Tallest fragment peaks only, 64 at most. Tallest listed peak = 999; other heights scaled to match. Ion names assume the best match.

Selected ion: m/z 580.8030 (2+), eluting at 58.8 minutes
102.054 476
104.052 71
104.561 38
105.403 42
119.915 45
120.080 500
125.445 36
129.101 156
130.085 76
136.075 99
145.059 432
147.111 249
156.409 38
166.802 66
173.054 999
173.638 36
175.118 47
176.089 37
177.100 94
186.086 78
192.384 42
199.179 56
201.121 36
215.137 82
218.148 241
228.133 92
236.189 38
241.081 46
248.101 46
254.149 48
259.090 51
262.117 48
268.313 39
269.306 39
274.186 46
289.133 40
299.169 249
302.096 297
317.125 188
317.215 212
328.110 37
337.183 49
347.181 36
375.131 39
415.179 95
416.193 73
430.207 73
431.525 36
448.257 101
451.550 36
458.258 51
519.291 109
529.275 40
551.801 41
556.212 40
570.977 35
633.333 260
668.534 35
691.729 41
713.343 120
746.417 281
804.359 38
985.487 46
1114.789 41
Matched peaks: 147.111 -> y1 +K | 218.148 -> y2 +A | 317.215 -> y3 +V | 448.257 -> y4 +M | 519.291 -> y5 +A | 633.333 -> y6 +N | 746.417 -> y7 +L | 173.054 -> b1 +(carb)-E | 302.096 -> b2 +E | 415.179 -> b3 +L | 713.343 -> b6 +LNA | 129.101 -> y1-H2O | 130.085 -> y1-NH3 | 201.121 -> y2-NH3 | 145.059 -> a1 | 186.086 -> int(NA) | 228.133 -> int(LN) | 299.169 -> int(LNA) | 317.125 -> int(NAM) | 416.193 -> int(NAMV) | 430.207 -> int(LNAM) | 102.054 -> immonium E | 104.052 -> immonium M
Shortlist:
- (carb)-EELLNAMVAK, near certain, 99%
PTMs: carbamylation on the N-terminus; Formula: C49H85N13O17S; Error: +0.6 ppm; Protein match: Coronin-7 (CORO7, P57737); Species: Homo sapiens; Neutral mass: 1159.591 Da; Residues the ladder does not order: none

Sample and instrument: Sample origin: Homo sapiens. Conditions of this sample: clinical group: histologically normal; time: adult; material: CD4+ T cells; extract: basic reversed-phase peptide fractionation; method: basic reversed-phase fractionation, LTQ Orbitrap Velos; fraction: 10. The sample was digested using trypsin. Which fragmentation method? HCD.